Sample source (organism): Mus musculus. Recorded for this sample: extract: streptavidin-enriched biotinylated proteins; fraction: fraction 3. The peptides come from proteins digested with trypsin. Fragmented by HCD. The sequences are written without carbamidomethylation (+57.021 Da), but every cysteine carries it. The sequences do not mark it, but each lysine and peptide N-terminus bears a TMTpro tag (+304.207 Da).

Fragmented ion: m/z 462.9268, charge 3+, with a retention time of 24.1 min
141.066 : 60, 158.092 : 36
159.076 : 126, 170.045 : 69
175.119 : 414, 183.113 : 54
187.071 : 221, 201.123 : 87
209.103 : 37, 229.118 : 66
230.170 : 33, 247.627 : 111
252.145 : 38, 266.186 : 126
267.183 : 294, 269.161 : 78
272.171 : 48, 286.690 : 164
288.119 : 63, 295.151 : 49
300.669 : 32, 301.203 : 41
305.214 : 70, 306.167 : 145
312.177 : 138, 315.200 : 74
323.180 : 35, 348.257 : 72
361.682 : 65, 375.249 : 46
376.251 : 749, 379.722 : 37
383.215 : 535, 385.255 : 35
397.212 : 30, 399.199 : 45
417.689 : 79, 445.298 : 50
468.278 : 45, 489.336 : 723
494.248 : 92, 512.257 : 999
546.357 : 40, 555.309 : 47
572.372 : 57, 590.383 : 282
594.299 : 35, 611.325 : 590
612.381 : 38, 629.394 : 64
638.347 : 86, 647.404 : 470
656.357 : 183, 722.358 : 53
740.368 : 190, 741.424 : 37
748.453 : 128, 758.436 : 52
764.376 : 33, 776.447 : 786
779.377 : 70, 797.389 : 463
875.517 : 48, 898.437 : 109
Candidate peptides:
  ALTGEVEAHR [confident]
Calculated mass: 1385.7588 Da
Error: -0.1 ppm
Explained intensity: 82%
Bond coverage: 9 of 9
Source protein: Spectrin beta chain (Sptbn4, Q8VIE5)
Location: 813-822
Species: Mus musculus
Observed mass: 1385.759 Da
Assigned peaks: 141.066 internal TG-H2O, 158.092 y1-NH3, 159.076 internal TG, 175.119 y1, 187.071 internal GE, 201.123 internal EV-CO, 209.103 internal AH, 229.118 internal EV, 247.627 y4-H2O 2+, 288.119 internal TGE, 295.151 y2-NH3, 305.214 cleaved tag, 306.167 y5 2+, 312.177 y2, 348.257 a1, 361.682 y6-H2O 2+, 376.251 b1, 383.215 y3, 399.199 y7 2+, 489.336 b2, 494.248 y4-H2O, 512.257 y4, 572.372 b3-H2O, 590.383 b3, 594.299 y5-NH3, 611.325 y5, 629.394 b4-H2O, 647.404 b4, 722.358 y6-H2O, 740.368 y6, 748.453 a5, 758.436 b5-H2O, 776.447 b5, 779.377 y7-H2O, 797.389 y7, 875.517 b6, 898.437 y8